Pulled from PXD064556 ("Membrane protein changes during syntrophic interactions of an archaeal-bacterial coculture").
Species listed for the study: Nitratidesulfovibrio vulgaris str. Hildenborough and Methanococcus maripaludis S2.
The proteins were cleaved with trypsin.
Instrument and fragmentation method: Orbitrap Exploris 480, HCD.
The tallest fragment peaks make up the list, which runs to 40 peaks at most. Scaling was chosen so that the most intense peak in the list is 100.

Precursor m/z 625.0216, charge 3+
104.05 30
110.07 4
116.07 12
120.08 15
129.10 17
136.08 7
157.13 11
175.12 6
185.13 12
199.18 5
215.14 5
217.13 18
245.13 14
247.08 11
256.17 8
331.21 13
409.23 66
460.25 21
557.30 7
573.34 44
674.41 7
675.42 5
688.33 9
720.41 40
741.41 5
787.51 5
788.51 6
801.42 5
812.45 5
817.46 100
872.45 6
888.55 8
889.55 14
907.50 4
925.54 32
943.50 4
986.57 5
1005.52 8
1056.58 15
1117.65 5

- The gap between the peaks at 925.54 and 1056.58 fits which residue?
  The separation is 131.04, consistent with methionine (M) at residue mass 131.04.

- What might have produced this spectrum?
  LAALKELEGMPFIEGVR
Estimated probability: 90%

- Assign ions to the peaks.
  104.05 -> immonium M, 120.08 -> immonium F, 157.13 -> a2, 175.12 -> y1, 185.13 -> b2, 217.13 -> internal PF-28, 245.13 -> internal PF, 256.17 -> b3, 331.21 -> y3, 409.23 -> y7(2+), 460.25 -> y4, 573.34 -> y5, 720.41 -> y6, 817.46 -> y7, 925.54 -> b9, 1005.52 -> y9, 1056.58 -> b10